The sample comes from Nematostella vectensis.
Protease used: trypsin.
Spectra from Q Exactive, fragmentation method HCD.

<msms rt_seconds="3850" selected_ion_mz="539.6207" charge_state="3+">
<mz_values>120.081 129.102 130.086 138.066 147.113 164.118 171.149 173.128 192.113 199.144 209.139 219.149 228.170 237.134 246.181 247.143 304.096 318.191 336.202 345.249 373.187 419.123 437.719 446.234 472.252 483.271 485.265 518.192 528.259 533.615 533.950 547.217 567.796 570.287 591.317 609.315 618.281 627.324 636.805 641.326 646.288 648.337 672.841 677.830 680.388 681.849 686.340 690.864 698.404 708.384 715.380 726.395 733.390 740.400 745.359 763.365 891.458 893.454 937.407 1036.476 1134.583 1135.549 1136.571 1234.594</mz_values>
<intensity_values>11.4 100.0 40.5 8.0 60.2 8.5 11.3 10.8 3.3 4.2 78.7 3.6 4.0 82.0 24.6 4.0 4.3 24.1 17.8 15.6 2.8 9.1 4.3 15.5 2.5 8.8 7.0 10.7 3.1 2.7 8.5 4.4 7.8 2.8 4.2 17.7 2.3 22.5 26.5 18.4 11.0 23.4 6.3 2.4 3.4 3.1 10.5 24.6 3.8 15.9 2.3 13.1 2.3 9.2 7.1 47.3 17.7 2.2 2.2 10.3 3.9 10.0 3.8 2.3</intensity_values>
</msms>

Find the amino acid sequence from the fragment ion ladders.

Neutral precursor mass: 1615.840 Da, from m/z 539.6207 at charge 3+.

Here is the y series, read from the C-terminus and starting from water plus a proton (19.018):
y1 147.113: +128.095 = K
y2 246.181: +99.068 = V
y3 345.249: +99.068 = V
y5 591.317: +246.068 = a gap, perhaps D + M
y6 648.337: +57.020 = G
y7 763.365: +115.028 = D
y8 891.458: +128.093 = K
y 1134.583: +243.125 = a gap, perhaps D + K, or R + S
The last y ion falls 482.26 short of MH+, which corresponds to residues left unassigned

In the b series, reading runs from the N-terminus and begins at a proton (1.007):
b2 237.134: +236.127 = a gap, perhaps H + V
b3 336.202: +99.068 = V
b4 483.271: +147.069 = F
b6 627.324: +144.053 = a gap, perhaps G + S
b7 726.395: +99.071 = V

From these steps alone: <236.127>VF<144.053>VKDG<246.068>VVK.

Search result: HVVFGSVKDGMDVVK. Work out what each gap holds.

- HV: calculated 236.127, observed 236.127
- GS: calculated 144.053, observed 144.053
- MD: calculated 246.067, observed 246.068
Its calculated mass is 1615.839 Da, and the precursor gives 1615.840.

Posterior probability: 99%
Labelled peaks:
  147.113 y1
  246.181 y2
  345.249 y3
  173.128 y3++
  591.317 y5
  648.337 y6
  763.365 y7
  891.458 y8
  446.234 y8++
  1134.583 y11
  567.796 y11++
  641.326 y12++
  690.864 y13++
  740.400 y14++
  237.134 b2
  336.202 b3
  483.271 b4
  627.324 b6
  726.395 b7
  485.265 b9++
  636.805 b12++
  686.340 b13++
  129.102 y1-H2O
  130.086 y1-NH3
  228.170 y2-H2O
  745.359 y7-H2O
  437.719 y8-NH3++
  318.191 b3-H2O
  609.315 b6-H2O
  708.384 b7-H2O
  570.287 b11-H2O++
  677.830 b13-NH3++
  209.139 a2
  533.615 parent-H2O+++
  533.950 parent-NH3+++
  171.149 VV-CO internal
  199.144 VV internal
  219.149 VF-CO internal
  247.143 VF internal
  304.096 DGM internal
  419.123 DGMD internal
  120.081 Imm-F